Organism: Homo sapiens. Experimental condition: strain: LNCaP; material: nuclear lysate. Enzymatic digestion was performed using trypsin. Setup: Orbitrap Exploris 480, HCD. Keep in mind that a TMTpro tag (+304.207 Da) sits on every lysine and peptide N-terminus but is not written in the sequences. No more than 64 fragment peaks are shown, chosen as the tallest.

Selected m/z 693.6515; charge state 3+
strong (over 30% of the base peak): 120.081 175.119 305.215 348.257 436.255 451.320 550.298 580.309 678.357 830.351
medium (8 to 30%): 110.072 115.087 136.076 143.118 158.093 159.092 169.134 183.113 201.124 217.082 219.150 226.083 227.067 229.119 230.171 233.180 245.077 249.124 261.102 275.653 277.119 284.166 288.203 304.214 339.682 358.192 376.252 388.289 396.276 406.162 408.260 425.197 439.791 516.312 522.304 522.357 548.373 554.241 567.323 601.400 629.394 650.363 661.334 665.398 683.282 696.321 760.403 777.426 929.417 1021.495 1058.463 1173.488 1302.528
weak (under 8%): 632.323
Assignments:
  175.119 y(1) +R
  425.197 y(3) +FC
  554.241 y(4) +E
  683.282 y(5) +E
  830.351 y(6) +F
  929.417 y(7) +V
  1058.463 y(8) +E
  1173.488 y(9) +D
  1302.528 y(10) +E
  436.255 b(1) +M
  550.298 b(2) +N
  678.357 b(3) +Q
  777.426 b(4) +V
  1021.495 b(6) +ED
  158.093 y(1)-17
  261.102 y(2)-17
  661.334 b(3)-17
  760.403 b(4)-17
  408.260 a(1)
  522.304 a(2)
  650.363 a(3)
  201.124 internal-VE-28
  217.082 internal-ED-28
  227.067 internal-ED-18
  229.119 internal-VE
  245.077 internal-ED
  249.124 internal-FE-28
  277.119 internal-FE
  406.162 internal-FEE
  120.081 imm. F
  305.215 cleaved tag
Shortlist:
#1 MNQVEDEVFEEFCR, firm
Molecular formula: C83[13C]7H136N20[15N]2O30S2
Calculated monoisotopic mass: 2077.9410 Da
Intensity explained: 59%
Bonds covered: 12 of 13
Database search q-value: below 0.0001
Organism: Homo sapiens
Precursor neutral mass: 2077.933 Da
Residues whose order the peaks leave open: F12-C13